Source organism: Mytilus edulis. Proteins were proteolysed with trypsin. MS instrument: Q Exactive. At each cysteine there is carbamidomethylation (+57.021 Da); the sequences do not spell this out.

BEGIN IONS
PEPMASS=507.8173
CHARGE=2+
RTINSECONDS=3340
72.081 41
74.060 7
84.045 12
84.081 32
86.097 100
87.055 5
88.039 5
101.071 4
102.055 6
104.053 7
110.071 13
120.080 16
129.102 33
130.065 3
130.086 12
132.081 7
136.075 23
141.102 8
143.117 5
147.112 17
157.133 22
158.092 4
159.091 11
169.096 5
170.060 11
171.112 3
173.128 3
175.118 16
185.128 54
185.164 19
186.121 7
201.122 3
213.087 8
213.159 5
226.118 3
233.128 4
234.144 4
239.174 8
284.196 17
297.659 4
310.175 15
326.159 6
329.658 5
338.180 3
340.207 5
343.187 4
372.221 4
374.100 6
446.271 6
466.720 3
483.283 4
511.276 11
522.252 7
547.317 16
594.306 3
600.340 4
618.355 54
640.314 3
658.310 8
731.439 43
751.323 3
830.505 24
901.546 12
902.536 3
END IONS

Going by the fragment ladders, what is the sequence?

The precursor is at m/z 507.8173, its charge is 2+, and its neutral mass is 1013.620 Da.

y ions read from the C-terminal end; the starting point is water plus a proton (19.018):
y1 175.118: +156.100 = R
y? 446.271: +271.153 = a stretch that the mass alone does not identify
y? 547.317: +101.046 = T
y? 618.355: +71.038 = A
y? 731.439: +113.084 = L/I
y? 830.505: +99.066 = V
y? 901.546: +71.041 = A
Between the last y ion and the whole peptide (MH+): 113.08 = L/I

b series, read from the N-terminus, beginning at a proton (1.007):
b2 185.128: +184.121 = a gap (could be A + L/I, in either order)
b3 284.196: +99.068 = V

So far the sequence reads LAVLAT[271.153 Da]R, with masses in place of the unread parts. Leu and Ile weigh the same, so both are written L.

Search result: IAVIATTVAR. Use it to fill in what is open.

TVA weighs 271.153, for the gap of 271.153.
Whole peptide: calculated 1013.623 Da, measured 1013.620.

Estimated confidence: 99%
Interpreted peaks: 72.081 imm V, 74.060 imm T, 86.097 imm L/I, 143.117 AV-CO internal, 157.133 a2+, 158.092 y1-NH3+, 171.112 AV internal, 173.128 TV-CO internal, 175.118 y1+, 185.128 b2+, 185.164 VI-CO internal, 201.122 TV internal, 213.159 VI internal, 284.196 b3+, 446.271 y4+, 547.317 y5+, 600.340 y6-H2O+, 618.355 y6+, 731.439 y7+, 830.505 y8+, 901.546 y9+